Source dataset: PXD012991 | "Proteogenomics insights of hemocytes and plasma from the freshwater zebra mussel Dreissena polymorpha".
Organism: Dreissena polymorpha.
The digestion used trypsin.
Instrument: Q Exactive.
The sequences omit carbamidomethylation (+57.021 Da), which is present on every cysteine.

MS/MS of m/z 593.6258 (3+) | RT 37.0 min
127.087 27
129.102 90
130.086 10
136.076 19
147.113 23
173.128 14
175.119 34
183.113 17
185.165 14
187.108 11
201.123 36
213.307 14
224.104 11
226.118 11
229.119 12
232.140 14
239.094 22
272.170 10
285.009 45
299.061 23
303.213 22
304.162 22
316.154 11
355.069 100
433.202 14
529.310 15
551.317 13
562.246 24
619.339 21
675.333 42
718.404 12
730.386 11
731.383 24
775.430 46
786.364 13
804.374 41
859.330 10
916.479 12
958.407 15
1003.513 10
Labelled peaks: 175.119 (y1), 304.162 (y2), 433.202 (y3), 562.246 (y4), 675.333 (y5), 804.374 (y6), 1003.513 (y8), 224.104 (b3^2), 786.364 (y6-18), 272.170 (a2)
Call: QK[Carbamyl]M[Oxidation]DLTAKELEEER (50%); alternatively QKM[Oxidation]DLTAK[Carbamyl]ELEEER (30%); alternatively [Carbamyl]-QKM[Oxidation]DLTAKELEEER (5%)
Precursor neutral mass: 1777.856 Da